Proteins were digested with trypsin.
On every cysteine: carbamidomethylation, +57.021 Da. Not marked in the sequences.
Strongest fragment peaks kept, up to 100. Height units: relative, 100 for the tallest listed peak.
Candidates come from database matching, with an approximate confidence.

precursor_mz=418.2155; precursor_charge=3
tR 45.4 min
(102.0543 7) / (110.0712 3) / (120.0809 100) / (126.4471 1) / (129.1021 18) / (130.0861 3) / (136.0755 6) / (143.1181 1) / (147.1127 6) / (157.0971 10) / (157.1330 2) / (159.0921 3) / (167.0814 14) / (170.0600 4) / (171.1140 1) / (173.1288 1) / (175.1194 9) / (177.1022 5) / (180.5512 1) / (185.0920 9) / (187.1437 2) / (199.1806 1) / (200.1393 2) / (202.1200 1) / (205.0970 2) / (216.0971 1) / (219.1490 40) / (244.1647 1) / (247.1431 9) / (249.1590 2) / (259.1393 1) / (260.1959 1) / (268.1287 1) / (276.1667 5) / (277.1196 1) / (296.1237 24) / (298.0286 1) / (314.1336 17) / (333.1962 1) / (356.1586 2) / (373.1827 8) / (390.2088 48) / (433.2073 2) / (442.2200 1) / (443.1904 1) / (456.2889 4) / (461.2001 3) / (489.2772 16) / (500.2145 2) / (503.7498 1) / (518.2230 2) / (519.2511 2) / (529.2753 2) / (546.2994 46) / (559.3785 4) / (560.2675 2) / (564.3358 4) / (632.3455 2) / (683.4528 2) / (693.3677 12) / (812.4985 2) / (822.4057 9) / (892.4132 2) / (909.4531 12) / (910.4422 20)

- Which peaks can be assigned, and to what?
  175.1194 y_1; 276.1667 y_2; 390.2088 y_3; 489.2772 y_4; 546.2994 y_5; 693.3677 y_6; 822.4057 y_7; 503.7498 y_9 2+; 247.1431 b_2; 560.2675 b_5; 259.1393 y_2-NH3; 373.1827 y_3-NH3; 529.2753 y_5-NH3; 892.4132 y_8-NH3; 219.1490 a_2; 129.1021 internal-GV-CO; 157.0971 internal-GV; 167.0814 internal-PS-H2O; 177.1022 internal-FG-CO; 185.0920 internal-PS; 205.0970 internal-FG; 216.0971 internal-NT; 277.1196 internal-EF; 296.1237 internal-PSE-H2O; 314.1336 internal-PSE; 433.2073 internal-EFGV; 461.2001 internal-PSEF; 518.2230 internal-PSEFG; 102.0543 imm E; 120.0809 imm F

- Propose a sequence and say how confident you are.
  FVPSEFGVNTR (almost certain)

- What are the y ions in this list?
  y1, y2, y3, y4, y5, y6, y7 and y9.

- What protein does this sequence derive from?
  NmrA-like domain-containing protein (SMACR_07474, A0A8S8ZJ84), residues 103 to 113.

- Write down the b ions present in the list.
  b2 and b5.

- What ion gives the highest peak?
  The signal at m/z 120.0809 is annotated imm F: the immonium ion of phenylalanine.